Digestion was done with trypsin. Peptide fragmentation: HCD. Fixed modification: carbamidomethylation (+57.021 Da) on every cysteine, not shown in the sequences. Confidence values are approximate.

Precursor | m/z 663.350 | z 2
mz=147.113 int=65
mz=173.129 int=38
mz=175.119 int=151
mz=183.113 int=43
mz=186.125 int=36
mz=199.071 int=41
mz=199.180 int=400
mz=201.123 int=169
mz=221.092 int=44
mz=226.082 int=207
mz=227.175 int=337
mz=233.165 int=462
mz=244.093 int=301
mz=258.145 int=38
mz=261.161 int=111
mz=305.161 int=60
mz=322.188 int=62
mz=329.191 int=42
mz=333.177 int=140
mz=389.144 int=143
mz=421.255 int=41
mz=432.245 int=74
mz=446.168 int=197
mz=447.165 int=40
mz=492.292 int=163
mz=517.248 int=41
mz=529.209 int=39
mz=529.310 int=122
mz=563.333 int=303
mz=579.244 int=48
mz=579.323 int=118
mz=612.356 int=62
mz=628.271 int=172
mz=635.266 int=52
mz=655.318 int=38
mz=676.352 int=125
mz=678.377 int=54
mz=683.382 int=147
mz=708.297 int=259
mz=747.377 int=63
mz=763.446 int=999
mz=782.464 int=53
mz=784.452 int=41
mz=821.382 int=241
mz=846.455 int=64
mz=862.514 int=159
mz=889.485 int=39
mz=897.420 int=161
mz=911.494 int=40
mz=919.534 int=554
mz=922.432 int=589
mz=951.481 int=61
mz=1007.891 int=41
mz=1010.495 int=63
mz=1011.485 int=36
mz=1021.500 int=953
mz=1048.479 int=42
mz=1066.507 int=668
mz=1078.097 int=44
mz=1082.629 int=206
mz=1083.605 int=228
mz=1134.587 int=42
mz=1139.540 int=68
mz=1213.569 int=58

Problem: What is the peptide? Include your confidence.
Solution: ENYGVTVAAVFR
Match probability: 0.90

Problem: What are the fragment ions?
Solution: y1 175.12, b2-H2O 226.08, b2 244.09, int GVT 258.15, y2-NH3 305.16, y2 322.19, b3-H2O 389.14, y3 421.26, b4-H2O 446.17, y4 492.29, y5 563.33, y7 763.45, y8 862.51, y9 919.53

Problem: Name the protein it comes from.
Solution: Cation:proton antiporter (B9G79_08715, A0A1Z3N8A6, Bdellovibrio bacteriovorus), residues 610 to 621.